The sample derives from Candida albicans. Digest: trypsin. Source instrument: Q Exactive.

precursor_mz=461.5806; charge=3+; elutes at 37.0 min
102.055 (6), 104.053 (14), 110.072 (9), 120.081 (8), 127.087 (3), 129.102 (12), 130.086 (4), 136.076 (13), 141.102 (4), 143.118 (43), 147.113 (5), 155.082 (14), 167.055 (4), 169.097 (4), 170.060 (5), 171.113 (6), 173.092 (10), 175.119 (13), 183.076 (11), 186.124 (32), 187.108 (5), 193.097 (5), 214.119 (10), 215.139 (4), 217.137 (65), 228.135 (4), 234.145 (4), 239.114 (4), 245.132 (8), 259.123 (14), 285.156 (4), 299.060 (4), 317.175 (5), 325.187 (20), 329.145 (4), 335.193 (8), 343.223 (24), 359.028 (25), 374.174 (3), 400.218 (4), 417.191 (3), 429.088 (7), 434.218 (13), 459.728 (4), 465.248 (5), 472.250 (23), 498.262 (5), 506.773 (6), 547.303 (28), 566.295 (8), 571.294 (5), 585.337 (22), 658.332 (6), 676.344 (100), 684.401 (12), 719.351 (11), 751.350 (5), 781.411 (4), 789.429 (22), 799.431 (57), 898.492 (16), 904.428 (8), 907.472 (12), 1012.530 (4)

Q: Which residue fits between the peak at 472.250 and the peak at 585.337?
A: Difference 113.087, in line with leucine or isoleucine (L/I) (residue mass 113.084).

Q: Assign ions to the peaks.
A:
* 102.055 = a1
* 110.072 = imm(H)
* 129.102 = y1-H2O
* 130.086 = y1-NH3
* 147.113 = y1
* 173.092 = a2
* 183.076 = b2-H2O
* 234.145 = y2
* 285.156 = int. GIN
* 329.145 = int. NVD
* 335.193 = y3
* 400.218 = y7^2+
* 465.248 = int. DVLH
* 472.250 = y4
* 498.262 = y9-NH3^2+
* 506.773 = y9^2+
* 566.295 = b6-H2O
* 585.337 = y5
* 684.401 = y6
* 781.411 = y7-H2O
* 799.431 = y7
* 898.492 = y8
* 1012.530 = y9

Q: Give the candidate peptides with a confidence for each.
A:
  EAGINVDVLHTSK - 0.99
Likely co-fragmented peptide: MIEIMQR, charge 2, m/z 460.74; its peaks: y1 175.119, b2 245.132, b3 374.174, y3 434.218, y4 547.303, y5 676.344, y6 789.429